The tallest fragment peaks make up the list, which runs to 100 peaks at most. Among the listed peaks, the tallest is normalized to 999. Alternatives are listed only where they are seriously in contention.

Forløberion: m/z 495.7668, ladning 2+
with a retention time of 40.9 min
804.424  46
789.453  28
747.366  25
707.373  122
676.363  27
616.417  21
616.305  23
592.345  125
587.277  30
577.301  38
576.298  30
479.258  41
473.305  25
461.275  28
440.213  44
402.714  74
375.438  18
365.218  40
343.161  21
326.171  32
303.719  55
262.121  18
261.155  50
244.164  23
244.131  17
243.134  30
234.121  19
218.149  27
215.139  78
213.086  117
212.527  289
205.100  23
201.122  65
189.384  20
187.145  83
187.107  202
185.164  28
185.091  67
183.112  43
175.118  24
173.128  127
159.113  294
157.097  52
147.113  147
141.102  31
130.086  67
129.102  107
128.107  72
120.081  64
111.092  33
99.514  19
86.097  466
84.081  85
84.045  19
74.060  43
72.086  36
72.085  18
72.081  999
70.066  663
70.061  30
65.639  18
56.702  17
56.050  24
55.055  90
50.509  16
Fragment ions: 147.113 y1+; 218.149 y2+; 365.218 y3+; 479.258 y4+; 592.345 y5+; 707.373 y6+; 804.424 y7+; 402.714 y7++; 187.107 b2+; 129.102 y1-H2O+; 130.086 y1-NH3+; 201.122 y2-NH3+; 159.113 a2+; 157.097 int SP-CO; 185.091 int SP; 213.086 int PD; 326.171 int PDL; 343.161 int DLN; 440.213 int PDLN; 70.066 P immonium; 72.081 V immonium; 84.081 K-NH3 immonium; 86.097 L/I immonium; 120.081 F immonium
Top candidate: VSPDLNFAK
How sure: high
Close rivals: none close
Modified residues: none
Theoretical neutral mass: 989.5182 Da
Precursor error: +0.9 ppm
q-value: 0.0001
Order not shown by the fragments: V1-S2

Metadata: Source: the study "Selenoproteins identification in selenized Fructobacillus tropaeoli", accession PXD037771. Sampled organism(s): Fructobacillus tropaeoli. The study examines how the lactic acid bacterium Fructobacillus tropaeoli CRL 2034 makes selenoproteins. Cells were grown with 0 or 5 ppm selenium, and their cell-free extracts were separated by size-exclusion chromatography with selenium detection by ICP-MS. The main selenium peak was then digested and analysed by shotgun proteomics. Cell-free extract separated by SEC (Superdex 200) with ICP-MS detection of Se; main peak collected, reduced (DTT), alkylated (iodoacetamide), trypsin digested on filter; nanoLC C18 90 min gradient, Q Exactive HF MS/MS. The sample: strain: CRL 2034; material: cell-free extract; medium: MRSf; time: 24 h growth; extract: size-exclusion chromatography selenium peak fraction, trypsin digest. The protein sample was treated with trypsin for digestion. Instrument: Q Exactive HF, HCD.